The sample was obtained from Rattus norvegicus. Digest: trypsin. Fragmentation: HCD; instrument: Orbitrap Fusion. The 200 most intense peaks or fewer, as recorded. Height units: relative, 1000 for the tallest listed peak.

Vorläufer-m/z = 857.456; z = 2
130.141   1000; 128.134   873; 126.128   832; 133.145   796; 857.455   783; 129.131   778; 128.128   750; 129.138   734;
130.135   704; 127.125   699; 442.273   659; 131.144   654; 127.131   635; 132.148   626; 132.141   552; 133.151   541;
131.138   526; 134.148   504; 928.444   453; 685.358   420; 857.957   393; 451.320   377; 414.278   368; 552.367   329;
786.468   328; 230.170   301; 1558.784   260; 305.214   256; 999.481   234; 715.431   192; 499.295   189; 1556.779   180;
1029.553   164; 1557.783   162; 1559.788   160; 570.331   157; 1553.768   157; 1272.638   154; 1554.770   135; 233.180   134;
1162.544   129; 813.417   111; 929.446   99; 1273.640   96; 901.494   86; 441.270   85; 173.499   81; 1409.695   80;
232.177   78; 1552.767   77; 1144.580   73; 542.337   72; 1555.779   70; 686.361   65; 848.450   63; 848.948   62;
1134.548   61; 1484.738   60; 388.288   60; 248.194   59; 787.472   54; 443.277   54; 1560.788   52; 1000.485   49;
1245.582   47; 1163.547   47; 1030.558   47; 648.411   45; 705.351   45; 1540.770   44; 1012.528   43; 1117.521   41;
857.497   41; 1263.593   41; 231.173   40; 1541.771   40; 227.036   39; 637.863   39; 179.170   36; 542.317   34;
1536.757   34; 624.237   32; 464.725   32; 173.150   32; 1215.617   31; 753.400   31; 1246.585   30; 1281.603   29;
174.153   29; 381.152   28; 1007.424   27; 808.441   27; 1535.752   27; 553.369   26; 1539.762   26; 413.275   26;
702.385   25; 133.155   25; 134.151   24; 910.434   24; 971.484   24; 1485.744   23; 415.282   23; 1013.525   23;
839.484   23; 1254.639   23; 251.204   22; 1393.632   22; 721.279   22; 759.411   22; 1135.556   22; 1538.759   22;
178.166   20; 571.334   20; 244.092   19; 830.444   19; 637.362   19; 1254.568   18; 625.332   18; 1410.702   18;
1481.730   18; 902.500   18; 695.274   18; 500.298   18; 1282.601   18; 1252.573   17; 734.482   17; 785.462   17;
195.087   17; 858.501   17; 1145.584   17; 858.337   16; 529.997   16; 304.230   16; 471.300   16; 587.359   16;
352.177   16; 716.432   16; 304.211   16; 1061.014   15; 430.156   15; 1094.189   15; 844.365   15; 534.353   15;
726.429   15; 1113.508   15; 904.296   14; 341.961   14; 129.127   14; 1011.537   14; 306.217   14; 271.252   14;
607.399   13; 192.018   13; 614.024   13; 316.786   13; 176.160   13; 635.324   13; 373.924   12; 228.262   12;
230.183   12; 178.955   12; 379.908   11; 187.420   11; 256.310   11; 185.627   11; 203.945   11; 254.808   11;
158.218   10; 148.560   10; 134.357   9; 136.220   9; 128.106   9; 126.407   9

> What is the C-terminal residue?
Lysine, K.

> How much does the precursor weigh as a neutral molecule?
The expression (m/z − 1.00728) × 2 evaluates to 1712.897 Da.

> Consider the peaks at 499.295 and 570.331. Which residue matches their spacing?
The gap is 71.036, which matches alanine (A), residue mass 71.037.

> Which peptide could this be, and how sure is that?
(tmtpro)-HGADQDAYTK(tmtpro)
Confidence in the match: confident, 99%

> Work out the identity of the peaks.
130.141 [reporter]; 128.134 [reporter]; 126.128 [reporter]; 133.145 [reporter]; 857.455 [prec^2]; 129.131 [reporter]; 128.128 [reporter]; 129.138 [reporter]; 130.135 [reporter]; 127.125 [reporter]; 442.273 [b1]; 131.144 [reporter]; 127.131 [reporter]; 132.148 [reporter]; 132.141 [reporter]; 133.151 [reporter]; 131.138 [reporter]; 134.148 [reporter]; 928.444 [b6]; 685.358 [b4]; 857.957 [prec^2+i]; 451.320 [y1]; 414.278 [a1]; 552.367 [y2]; 786.468 [y4]; 305.214 [tag ion]; 999.481 [b7]; 715.431 [y3]; 499.295 [b2]; 1029.553 [y6]; 570.331 [b3]; 1272.638 [y9]; 1162.544 [b8]; 813.417 [b5]; 929.446 [b6+i]; 1273.640 [y9+i]; 901.494 [y5]; 1144.580 [y7]; 542.337 [a3]; 686.361 [b4+i]; 848.450 [prec-H2O^2]; 848.948 [prec-H2O^2+i]; 1134.548 [a8]; 787.472 [y4+i]; 443.277 [b1+i]; 1000.485 [b7+i]; 1245.582 [b9-H2O]; 1163.547 [b8+i]; 1030.558 [y6+i]; 1012.528 [y6-NH3]; 1263.593 [b9]; 464.725 [b6^2]; 1215.617 [y8]; 1246.585 [b9-H2O+i]; 553.369 [y2+i]; 133.155 [reporter]; 134.151 [reporter]; 910.434 [b6-H2O]; 971.484 [a7]; 415.282 [a1+i]; 1013.525 [y6-NH3+i]; 1254.639 [y9-H2O]; 1135.556 [a8+i]; 571.334 [b3+i]; 244.092 [int DQ]; 902.500 [y5+i]; 500.298 [b2+i]; 1145.584 [y7+i]; 471.300 [a2]; 716.432 [y3+i]; 430.156 [int ADQD]; 534.353 [y2-H2O]; 129.127 [reporter]; 1011.537 [y6-H2O]; 306.217 [tag ion+i]

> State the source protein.
Ankyrin 2 (Ank2, F1M5N3), residues 713 to 722 (other genes whose proteins hold it: 1).

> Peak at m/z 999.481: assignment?
m/z 999.481 is due to b7, that is, the first 7 residues (HGADQDA), charge 1+.